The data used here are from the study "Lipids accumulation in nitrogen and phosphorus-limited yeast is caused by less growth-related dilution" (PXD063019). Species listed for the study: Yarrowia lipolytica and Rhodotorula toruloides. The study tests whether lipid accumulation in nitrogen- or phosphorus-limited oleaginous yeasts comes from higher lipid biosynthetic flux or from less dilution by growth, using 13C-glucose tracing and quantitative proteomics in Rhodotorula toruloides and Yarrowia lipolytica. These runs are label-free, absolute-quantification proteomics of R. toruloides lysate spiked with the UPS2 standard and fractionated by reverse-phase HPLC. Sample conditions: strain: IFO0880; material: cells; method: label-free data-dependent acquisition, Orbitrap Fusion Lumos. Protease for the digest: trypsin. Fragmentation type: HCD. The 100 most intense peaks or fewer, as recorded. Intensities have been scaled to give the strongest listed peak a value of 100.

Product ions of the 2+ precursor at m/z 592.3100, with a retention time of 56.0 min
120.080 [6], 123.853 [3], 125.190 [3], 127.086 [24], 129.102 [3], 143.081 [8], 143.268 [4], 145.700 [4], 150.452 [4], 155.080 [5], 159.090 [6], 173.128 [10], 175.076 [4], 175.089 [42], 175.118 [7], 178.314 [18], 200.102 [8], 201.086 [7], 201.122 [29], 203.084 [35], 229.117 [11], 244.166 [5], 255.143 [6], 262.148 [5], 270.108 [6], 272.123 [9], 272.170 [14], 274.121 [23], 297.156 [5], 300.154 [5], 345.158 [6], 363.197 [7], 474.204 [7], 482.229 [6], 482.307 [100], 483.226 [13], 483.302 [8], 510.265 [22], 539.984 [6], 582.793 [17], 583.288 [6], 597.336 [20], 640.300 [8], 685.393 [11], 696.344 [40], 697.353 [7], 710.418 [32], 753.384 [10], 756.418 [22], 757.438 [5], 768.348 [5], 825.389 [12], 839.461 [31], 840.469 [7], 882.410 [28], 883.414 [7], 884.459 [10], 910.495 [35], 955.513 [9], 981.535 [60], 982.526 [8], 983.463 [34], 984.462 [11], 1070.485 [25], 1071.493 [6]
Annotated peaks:
y1: 175.118
y2: 272.170
y4: 482.307
y5: 597.336
y6: 710.418
y7: 839.461
y8: 910.495
y9: 981.535
b2: 203.084
b3: 274.121
b4: 345.158
b5: 474.204
y2-NH3: 255.143
a2: 175.089
internal AA: 143.081
internal AE: 201.086
internal ID: 229.117
internal AAE: 272.123
y7 M+1: 840.469
Best match: AMAAEIDPLPR, secure, 99%
Modified residues: none
Theoretical neutral mass: 1182.6067 Da
Precursor mass error: -1.1 ppm
Matched intensity: 48%
Backbone bonds with an ion: 8 of 10
Measured neutral mass: 1182.605 Da
Order not fixed by the main ion series: A1-M2, P8-L9
Likely co-fragmented peptide: LSTGEWFTSR/2 at m/z 592.29, with b2 201.122, y2 262.148, y3 363.197, y4 510.265, y5 696.344, y6 825.389, y7 882.410, y9 1070.485